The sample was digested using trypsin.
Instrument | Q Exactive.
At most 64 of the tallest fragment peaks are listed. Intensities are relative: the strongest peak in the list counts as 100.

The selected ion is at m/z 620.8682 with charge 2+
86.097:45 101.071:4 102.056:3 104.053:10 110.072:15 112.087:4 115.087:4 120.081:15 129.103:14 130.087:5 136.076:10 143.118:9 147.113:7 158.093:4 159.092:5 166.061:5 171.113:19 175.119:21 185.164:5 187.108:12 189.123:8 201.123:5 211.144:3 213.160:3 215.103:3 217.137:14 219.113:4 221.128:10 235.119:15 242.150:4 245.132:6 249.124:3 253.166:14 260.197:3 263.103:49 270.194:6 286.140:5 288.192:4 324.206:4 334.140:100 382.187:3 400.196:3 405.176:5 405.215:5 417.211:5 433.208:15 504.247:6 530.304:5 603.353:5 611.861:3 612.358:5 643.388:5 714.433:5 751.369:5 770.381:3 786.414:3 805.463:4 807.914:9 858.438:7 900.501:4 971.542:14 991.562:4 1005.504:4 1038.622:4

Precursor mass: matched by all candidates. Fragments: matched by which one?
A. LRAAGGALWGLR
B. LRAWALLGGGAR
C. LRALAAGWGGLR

(B)
b and y ions with a match: 4 for A, 7 for B and 4 for C.

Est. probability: 99%
Peaks accounted for: Imm-L/I at 86.097, Imm-R-NH3 at 112.087, y(1)-NH3 at 158.093, Imm-W at 159.092, y(1) at 175.119, b(2)-NH3 at 253.166, b(2) at 270.194, b(3)-NH3 at 324.206, y(5)-NH3 at 400.196, y(6) at 530.304, precursor-H2O(2+) at 611.861, precursor-NH3(2+) at 612.358, y(7) at 643.388, y(8) at 714.433, y(9) at 900.501, y(10) at 971.542